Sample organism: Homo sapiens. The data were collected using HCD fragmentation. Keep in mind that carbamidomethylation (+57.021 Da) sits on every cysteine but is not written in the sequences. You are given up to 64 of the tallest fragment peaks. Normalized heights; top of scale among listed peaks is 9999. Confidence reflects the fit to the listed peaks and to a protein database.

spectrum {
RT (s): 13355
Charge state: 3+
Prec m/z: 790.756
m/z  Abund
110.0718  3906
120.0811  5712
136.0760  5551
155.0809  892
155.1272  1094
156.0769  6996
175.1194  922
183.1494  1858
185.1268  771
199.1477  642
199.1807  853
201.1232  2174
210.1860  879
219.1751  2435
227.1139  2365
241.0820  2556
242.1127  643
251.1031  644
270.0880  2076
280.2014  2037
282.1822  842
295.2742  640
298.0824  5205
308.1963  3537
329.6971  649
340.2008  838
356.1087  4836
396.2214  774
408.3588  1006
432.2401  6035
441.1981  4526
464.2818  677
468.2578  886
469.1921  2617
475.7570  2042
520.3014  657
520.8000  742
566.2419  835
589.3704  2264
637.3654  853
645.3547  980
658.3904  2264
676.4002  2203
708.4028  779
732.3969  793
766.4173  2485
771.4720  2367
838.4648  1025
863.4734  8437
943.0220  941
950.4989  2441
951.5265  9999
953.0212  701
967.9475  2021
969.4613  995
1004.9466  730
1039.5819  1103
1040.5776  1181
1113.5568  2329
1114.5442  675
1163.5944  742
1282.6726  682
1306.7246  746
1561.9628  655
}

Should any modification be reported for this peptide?
Yes. Present: cyclisation to pyroglutamate on the N-terminus.

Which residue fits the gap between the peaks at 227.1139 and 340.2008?
The difference is 113.0869, which corresponds to leucine or isoleucine (L/I), residue mass 113.0841.

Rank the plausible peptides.
(pyro)-QEDLPPLPALSLYSPGLQQLAH - 99%

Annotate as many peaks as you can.
- imm(H), 110.0718
- imm(Y), 136.0760
- int PG, 155.0809
- y1, 156.0769
- int AL, 185.1268
- int LS, 201.1232
- y2, 227.1139
- b2, 241.0820
- int SPG, 242.1127
- int YS, 251.1031
- int LPA, 282.1822
- int LPP, 308.1963
- y3, 340.2008
- b3, 356.1087
- int PGLQ, 396.2214
- y8(2+), 432.2401
- a4, 441.1981
- y4, 468.2578
- b4, 469.1921
- y9(2+), 475.7570
- b5, 566.2419
- int PPLPAL, 589.3704
- int PGLQQL, 637.3654
- y7, 766.4173
- y8, 863.4734
- y18-17(2+), 943.0220
- y9, 950.4989
- y18(2+), 951.5265